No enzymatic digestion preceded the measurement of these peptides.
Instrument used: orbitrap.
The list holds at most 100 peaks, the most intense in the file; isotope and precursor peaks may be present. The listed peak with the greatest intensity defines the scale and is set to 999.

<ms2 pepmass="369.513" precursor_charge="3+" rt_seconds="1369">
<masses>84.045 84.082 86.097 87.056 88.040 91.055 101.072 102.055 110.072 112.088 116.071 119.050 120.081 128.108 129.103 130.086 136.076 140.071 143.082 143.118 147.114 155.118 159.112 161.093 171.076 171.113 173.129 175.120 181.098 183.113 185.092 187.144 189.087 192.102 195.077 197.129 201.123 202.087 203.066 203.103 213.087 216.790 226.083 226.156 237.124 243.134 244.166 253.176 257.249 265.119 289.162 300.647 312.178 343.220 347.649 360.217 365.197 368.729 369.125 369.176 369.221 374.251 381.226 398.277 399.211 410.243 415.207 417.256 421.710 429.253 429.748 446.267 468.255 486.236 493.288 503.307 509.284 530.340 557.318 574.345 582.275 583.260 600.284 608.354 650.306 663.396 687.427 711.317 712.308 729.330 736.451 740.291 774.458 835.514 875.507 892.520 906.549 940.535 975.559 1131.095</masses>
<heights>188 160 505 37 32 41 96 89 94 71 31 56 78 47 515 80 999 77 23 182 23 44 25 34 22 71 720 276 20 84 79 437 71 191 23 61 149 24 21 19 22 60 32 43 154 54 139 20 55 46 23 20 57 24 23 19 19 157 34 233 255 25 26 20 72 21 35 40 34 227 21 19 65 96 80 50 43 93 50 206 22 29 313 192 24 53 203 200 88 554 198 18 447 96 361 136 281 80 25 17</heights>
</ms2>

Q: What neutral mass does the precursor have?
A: 1105.517 Da, i.e. (m/z − 1.00728) × 3.

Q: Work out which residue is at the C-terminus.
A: Arginine [R].

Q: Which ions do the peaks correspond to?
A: 175.120 y1+ +R, 312.178 y2+ +H, 399.211 y3+ +S, 486.236 y4+ +S, 600.284 y5+ +N, 300.647 y5++, 729.330 y6+ +E, 421.710 y7++ +I, 265.119 b2+ +YT, 582.275 y5-H2O+, 583.260 y5-NH3+, 711.317 y6-H2O+, 712.308 y6-NH3+, 237.124 a2+, 84.045 immonium E-H2O, 86.097 immonium L/I, 87.056 immonium N, 102.055 immonium E, 110.072 immonium H, 112.088 immonium R-NH3, 136.076 immonium Y

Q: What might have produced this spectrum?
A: YTIENSSHR - very high, 99%
Likely co-fragmented peptide: TVAVKVQHPK, charge 3, m/z 369.56; its peaks: 147.114 y1+, 201.123 b2+, 244.166 y2+, 381.226 y3+, 509.284 y4+, 608.354 y5+, 736.451 y6+, 835.514 y7+, 906.549 y8+